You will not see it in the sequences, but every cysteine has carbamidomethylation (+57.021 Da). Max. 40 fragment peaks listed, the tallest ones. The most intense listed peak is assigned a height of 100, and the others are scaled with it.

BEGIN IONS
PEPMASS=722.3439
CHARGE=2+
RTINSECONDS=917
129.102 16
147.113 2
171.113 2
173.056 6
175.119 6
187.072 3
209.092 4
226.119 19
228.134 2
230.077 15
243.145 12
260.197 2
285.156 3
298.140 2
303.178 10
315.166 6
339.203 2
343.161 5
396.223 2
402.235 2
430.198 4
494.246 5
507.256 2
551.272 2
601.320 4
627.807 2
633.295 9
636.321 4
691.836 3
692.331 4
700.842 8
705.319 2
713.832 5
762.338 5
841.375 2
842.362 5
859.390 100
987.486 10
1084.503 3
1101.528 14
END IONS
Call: [Carbamyl]-EGLNKPESNEQR
Confidence: almost certain
Precursor error: -1.2 ppm
Explained intensity: 75%
Backbone bonds with an ion: 9 of 11
Species: Homo sapiens
Stretches of unproven order: S8-E10
Fragment matches:
- 859.390: y7
- 230.077: b2
- 1101.528: y9
- 243.145: int(NK)
- 987.486: y8
- 303.178: y2
- 633.295: y5
- 175.119: y1
- 173.056: b1
- 315.166: a3
- 494.246: y8^2
- 762.338: y6
- 343.161: b3
- 842.362: y7-NH3
- 713.832: precursor-NH3^2
- 636.321: y11^2
- 430.198: y7^2
- 1084.503: y9-NH3
- 285.156: int(GLN)
- 841.375: y7-H2O
- 551.272: y9^2
- 627.807: y11-NH3^2
- 228.134: int(LN)
- 171.113: int(GL)

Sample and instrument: Source organism: Homo sapiens. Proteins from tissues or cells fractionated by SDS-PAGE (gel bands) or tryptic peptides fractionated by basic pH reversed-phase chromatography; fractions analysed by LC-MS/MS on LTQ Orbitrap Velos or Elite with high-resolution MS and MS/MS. Experimental condition: clinical group: histologically normal; time: adult; material: CD4+ T cells; extract: basic reversed-phase peptide fractionation; method: basic reversed-phase fractionation, LTQ Orbitrap Elite; fraction: 01. Proteins were digested with trypsin. For these spectra the fragmentation method was HCD.